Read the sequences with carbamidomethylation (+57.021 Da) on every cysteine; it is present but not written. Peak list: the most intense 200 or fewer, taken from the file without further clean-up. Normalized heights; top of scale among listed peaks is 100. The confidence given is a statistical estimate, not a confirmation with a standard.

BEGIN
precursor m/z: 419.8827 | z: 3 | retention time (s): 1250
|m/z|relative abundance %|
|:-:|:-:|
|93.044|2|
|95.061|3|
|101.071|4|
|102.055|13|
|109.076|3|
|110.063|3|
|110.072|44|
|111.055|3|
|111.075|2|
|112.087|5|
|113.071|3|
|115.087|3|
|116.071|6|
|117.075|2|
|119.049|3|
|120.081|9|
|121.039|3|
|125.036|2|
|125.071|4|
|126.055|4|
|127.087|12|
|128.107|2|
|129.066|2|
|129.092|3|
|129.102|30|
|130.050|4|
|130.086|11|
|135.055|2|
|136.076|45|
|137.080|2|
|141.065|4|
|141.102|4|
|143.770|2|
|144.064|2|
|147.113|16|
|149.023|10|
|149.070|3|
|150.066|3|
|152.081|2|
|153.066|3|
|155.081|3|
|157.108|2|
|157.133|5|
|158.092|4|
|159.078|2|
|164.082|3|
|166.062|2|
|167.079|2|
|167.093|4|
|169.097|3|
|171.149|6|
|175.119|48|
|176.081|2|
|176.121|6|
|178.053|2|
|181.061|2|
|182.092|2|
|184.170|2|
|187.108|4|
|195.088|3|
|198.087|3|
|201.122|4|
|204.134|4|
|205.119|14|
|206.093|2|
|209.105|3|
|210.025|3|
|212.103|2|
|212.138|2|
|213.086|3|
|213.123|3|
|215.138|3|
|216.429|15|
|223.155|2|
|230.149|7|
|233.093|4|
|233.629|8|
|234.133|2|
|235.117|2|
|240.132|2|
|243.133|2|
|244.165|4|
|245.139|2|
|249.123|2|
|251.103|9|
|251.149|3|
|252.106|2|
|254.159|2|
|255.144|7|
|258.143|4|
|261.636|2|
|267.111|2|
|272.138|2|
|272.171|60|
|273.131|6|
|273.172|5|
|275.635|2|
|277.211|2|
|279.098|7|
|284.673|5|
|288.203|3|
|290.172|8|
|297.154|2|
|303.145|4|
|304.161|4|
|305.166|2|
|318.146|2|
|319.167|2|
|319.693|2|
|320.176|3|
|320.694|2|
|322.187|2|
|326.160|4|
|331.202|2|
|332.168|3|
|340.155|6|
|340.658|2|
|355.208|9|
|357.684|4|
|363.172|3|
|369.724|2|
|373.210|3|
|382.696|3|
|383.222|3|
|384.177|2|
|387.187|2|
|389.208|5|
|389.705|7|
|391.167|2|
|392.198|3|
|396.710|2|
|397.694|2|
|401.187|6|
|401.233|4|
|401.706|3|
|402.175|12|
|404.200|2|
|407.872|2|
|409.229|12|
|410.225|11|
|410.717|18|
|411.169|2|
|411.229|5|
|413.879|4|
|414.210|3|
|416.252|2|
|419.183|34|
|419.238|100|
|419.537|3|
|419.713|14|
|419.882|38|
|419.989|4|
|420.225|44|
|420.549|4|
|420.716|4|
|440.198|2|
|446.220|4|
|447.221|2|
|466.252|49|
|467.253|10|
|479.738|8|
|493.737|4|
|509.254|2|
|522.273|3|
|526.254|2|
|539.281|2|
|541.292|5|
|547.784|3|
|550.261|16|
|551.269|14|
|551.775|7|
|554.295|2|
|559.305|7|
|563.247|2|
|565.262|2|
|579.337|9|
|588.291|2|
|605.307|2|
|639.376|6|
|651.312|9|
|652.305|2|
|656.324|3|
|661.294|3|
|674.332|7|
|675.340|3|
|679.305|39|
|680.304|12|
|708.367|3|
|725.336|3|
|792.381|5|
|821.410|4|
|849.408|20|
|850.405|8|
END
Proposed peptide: YRTEELGHPR 99%
Mods: none; Monoisotopic mass: 1256.6262 Da; Error: +0.1 ppm; Explained intensity: 42%; Bond coverage: 8 of 9; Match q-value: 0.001
Peak labels: E immonium = 102.055, H immonium = 110.072, H immonium+i = 111.075, R-NH3 immonium = 112.087, Y immonium = 136.076, Y immonium+i = 137.080, y1-H2O = 157.108, y1-NH3 = 158.092, int. GH-CO = 167.093, y1 = 175.119, y1+i = 176.121, int. GH = 195.088, y3²⁺ = 205.119, int. EL-CO = 215.138, y4²⁺ = 233.629, y4²⁺+i = 234.133, int. HP = 235.117, int. EL = 243.133, y2-H2O = 254.159, y2-NH3 = 255.144, y2 = 272.171, y2+i = 273.172, b4²⁺ = 275.635, y5²⁺ = 290.172, b2-NH3 = 303.145, b2 = 320.176, b5²⁺ = 340.155, b5²⁺+i = 340.658, y3-NH3 = 392.198, y3 = 409.229, prec-H2O³⁺ = 413.879, prec-H2O³⁺+i = 414.210, prec³⁺ = 419.882, y4 = 466.252, y4+i = 467.253, b8²⁺ = 493.737, y9-NH3²⁺ = 539.281, y9²⁺ = 547.784, b4 = 550.261, y5 = 579.337, a5 = 651.312, b5-H2O = 661.294, b5 = 679.305, b5+i = 680.304, b6 = 792.381, a7 = 821.410, b7 = 849.408, b7+i = 850.405

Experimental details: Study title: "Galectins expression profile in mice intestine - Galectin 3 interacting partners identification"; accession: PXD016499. Derived from Mus musculus. Sample details: strain: C57BL/6; material: jejunum enterocytes. The sample was digested using trypsin. For these spectra the fragmentation method was HCD.